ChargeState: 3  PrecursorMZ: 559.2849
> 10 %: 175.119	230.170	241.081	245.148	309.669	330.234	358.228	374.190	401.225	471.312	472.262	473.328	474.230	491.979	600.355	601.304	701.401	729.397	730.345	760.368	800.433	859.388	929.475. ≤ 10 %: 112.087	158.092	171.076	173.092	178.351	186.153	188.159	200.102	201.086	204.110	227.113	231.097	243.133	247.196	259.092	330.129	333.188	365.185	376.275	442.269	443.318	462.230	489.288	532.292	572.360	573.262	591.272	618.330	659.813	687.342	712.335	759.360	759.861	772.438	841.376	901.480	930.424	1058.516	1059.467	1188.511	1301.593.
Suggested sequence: [TMT6plex]-QLEEARQIHS[Phospho]R
Confidence: medium
Neutral mass: 1674.833 Da
Identified fragments:
- y1, 175.119
- y7(2+), 474.230
- y10(2+), 659.813
- b1, 358.228
- b2, 471.312
- b3, 600.355
- b4, 729.397
- b5, 800.433
- y1-NH3, 158.092
- y6-NH3, 859.388
- y7-NH3, 930.424
- y8-NH3, 1059.467
- y9-NH3, 1188.511
- y10-NH3, 1301.593
- a1, 330.234
- a2, 443.318
- a3, 572.360
- a4, 701.401
- a5, 772.438
- int(EA-CO), 173.092
- int(EA), 201.086
- int(EE-CO), 231.097
- int(EE-H2O), 241.081
- int(LE), 243.133
- int(EE), 259.092
- int(EEA), 330.129
- Imm-R-NH3, 112.087
- whole tag, 230.170

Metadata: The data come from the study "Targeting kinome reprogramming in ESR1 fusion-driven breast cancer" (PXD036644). Species listed for the study: Homo sapiens and Mus musculus. Conditions of this sample: material: patient-derived xenograft tumor; clinical group: ER-positive breast cancer; fraction: 04. Digestion protease: trypsin. Instrument = LTQ Orbitrap; fragmentation = HCD.